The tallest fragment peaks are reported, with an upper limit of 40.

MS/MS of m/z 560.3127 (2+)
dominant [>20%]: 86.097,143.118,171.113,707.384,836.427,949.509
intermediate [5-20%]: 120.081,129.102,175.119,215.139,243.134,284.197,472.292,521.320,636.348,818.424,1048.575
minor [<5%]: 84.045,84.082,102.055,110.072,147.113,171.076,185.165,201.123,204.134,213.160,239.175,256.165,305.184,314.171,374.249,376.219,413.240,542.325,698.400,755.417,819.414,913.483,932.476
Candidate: AVLEADFAKR
Conf.: almost certain, 99%
Modifications: none
Elemental formula: C50H82N14O15
Calculated monoisotopic mass: 1118.6084 Da
Precursor error: +2.2 ppm
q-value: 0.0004
Fragment annotation:
- 175.12: y1
- 374.25: y3
- 521.32: y4
- 636.35: y5
- 707.38: y6
- 836.43: y7
- 949.51: y8
- 1048.58: y9
- 171.11: b2
- 284.20: b3
- 413.24: b4
- 818.42: y7-H2O
- 932.48: y8-NH3
- 143.12: a2
- 185.17: int(VL-CO)
- 213.16: int(VL)
- 215.14: int(LE-CO)
- 243.13: int(LE)
- 314.17: int(LEA)
- 84.05: imm. E-H2O
- 84.08: imm. K-NH3
- 86.10: imm. L/I
- 102.06: imm. E
- 120.08: imm. F

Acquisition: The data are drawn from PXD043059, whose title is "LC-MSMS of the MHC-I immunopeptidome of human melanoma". The sample was taken from Homo sapiens. Sample details: extract: MHC class I immunoprecipitated peptides. The peptides under study were measured in the absence of a protease digestion step. Instrument for these spectra: orbitrap.